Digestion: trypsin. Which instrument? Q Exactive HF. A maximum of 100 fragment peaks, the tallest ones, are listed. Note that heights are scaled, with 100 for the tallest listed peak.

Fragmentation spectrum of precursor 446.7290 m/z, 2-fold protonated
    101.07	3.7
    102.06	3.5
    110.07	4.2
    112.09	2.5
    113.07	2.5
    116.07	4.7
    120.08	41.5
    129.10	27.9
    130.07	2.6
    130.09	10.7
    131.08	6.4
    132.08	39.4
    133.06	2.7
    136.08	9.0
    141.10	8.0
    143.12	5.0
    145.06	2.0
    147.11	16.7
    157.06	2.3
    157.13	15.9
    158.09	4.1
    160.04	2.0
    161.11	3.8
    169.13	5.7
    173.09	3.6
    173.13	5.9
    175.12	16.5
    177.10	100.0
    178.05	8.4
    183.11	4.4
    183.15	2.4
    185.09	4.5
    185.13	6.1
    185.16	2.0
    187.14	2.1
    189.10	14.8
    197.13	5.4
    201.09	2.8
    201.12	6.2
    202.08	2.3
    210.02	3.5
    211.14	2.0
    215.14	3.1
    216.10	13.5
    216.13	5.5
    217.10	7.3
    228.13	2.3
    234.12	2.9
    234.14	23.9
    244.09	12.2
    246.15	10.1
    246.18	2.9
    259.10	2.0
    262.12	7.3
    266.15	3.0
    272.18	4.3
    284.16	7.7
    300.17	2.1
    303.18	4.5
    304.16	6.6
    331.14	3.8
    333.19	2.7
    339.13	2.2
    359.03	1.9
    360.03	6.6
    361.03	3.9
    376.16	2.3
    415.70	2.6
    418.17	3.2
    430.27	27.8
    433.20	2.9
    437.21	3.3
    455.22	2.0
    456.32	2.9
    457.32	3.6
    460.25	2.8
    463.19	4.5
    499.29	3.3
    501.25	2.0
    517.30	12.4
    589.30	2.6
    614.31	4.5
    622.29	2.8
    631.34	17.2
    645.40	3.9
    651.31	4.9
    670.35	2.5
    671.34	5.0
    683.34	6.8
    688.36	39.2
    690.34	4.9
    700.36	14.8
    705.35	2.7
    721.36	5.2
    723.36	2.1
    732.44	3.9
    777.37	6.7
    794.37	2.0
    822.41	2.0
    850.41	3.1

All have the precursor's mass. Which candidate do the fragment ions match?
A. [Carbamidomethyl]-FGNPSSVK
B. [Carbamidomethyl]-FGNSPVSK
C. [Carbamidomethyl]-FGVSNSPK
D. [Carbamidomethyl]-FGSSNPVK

Option B. The number of matched b and y ions is 7 for A, 9 for B, 4 for C and 5 for D.

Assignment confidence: 0.85
Fragment ions: 120.08 -> F immonium, 129.10 -> y1-H2O, 130.09 -> y1-NH3, 147.11 -> y1, 169.13 -> int. PV-CO, 177.10 -> a1, 185.09 -> int. SP, 197.13 -> int. PV, 202.08 -> int. NS, 216.13 -> y2-H2O, 234.12 -> a2, 234.14 -> y2, 259.10 -> int. GNS, 262.12 -> b2, 266.15 -> int. SPV-H2O, 284.16 -> int. SPV, 376.16 -> b3, 430.27 -> y4, 463.19 -> b4, 499.29 -> y5-H2O, 517.30 -> y5, 614.31 -> y6-NH3, 631.34 -> y6, 670.35 -> y7-H2O, 671.34 -> y7-NH3, 688.36 -> y7